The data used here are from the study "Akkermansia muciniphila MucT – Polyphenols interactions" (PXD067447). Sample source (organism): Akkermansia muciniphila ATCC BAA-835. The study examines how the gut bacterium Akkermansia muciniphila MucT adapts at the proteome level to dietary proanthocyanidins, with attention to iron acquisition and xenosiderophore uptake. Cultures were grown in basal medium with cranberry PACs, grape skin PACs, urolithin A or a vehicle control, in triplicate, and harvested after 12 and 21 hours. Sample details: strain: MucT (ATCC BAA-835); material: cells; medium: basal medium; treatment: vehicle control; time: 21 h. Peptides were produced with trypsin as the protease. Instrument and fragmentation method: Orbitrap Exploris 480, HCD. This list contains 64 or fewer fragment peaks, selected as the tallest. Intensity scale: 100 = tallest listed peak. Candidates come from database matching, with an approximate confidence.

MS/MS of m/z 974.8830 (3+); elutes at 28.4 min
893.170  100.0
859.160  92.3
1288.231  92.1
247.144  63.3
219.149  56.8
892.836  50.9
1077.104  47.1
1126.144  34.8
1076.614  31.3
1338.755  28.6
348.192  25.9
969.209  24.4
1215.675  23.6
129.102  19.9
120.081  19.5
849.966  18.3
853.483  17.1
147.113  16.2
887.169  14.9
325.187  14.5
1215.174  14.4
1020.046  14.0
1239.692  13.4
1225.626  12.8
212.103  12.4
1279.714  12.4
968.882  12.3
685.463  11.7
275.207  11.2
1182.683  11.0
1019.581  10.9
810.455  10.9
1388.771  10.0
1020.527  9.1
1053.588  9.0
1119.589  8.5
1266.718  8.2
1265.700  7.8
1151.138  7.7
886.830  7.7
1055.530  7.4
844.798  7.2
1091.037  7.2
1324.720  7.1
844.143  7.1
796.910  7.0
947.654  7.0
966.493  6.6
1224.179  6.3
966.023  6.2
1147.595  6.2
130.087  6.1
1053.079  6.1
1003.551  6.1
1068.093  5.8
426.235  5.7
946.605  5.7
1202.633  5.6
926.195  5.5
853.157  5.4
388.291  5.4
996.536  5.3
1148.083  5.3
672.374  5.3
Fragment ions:
120.081,imm F
129.102,y1-H2O
130.087,y1-NH3
147.113,y1
212.103,int. PN
219.149,a2
247.144,b2
275.207,y2
325.187,int. PNL
348.192,b3
388.291,y3
426.235,int. TPNL
672.374,b6
685.463,y6
859.160,y23 3+
892.836,y24 3+
893.170,y24 3+ isotope
968.882,precursor-H2O 3+
969.209,precursor-NH3 3+
1019.581,y18 2+
1053.079,b19-H2O 2+
1053.588,b19-H2O 2+ isotope
1068.093,y19-NH3 2+
1076.614,y19 2+
1119.589,b20 2+
1126.144,y20 2+
1182.683,y21 2+
1239.692,y22 2+
1279.714,y23-NH3 2+
1288.231,y23 2+
1324.720,b24 2+
1338.755,y24 2+
1388.771,b25 2+
Proposed sequence: FVTPNLVNGNQLPARPFRTDTPVLKK, 0.90
Theoretical neutral mass: 2921.6239 Da | Error: +1.1 ppm | Intensity explained: 72% | Backbone bonds with an ion: 11 of 25 | Observed mass: 2921.627 Da | Order not fixed by the main ion series: F1-V2, G9-D20, T21-V23